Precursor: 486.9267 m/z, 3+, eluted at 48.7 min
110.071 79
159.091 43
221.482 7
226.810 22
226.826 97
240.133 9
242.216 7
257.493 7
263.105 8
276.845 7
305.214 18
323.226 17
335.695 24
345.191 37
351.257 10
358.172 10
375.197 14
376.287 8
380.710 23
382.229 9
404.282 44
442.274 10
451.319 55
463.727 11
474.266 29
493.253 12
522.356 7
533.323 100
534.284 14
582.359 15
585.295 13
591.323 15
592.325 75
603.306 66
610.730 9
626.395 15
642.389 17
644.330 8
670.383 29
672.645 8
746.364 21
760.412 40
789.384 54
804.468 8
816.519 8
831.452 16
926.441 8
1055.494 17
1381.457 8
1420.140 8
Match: [TMTpro]-VEHWEVAER (very high)
Theoretical neutral mass: 1457.7588 Da
Error: -0.3 ppm
Cleavages seen: 6 of 8
Protein's organism: Bdellovibrio bacteriovorus
Residues the ladder does not order: A7-R9
Identified fragments: 110.071 is imm. H; 159.091 is imm. W; 305.214 is tag ion; 335.695 is b3(2+); 358.172 is y3-NH3; 375.197 is y3; 376.287 is a1; 404.282 is b1; 463.727 is y7(2+); 474.266 is y4; 493.253 is b5(2+); 533.323 is b2; 585.295 is y5-H2O; 603.306 is y5; 642.389 is a3; 670.383 is b3; 789.384 is y6; 926.441 is y7; 1055.494 is y8

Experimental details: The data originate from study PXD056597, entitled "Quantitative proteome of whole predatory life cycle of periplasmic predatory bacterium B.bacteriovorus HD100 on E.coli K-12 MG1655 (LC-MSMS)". The sample analysed here came from Bdellovibrio bacteriovorus HD100. Digestion was done with trypsin. The instrument in this experiment was Orbitrap Fusion Lumos.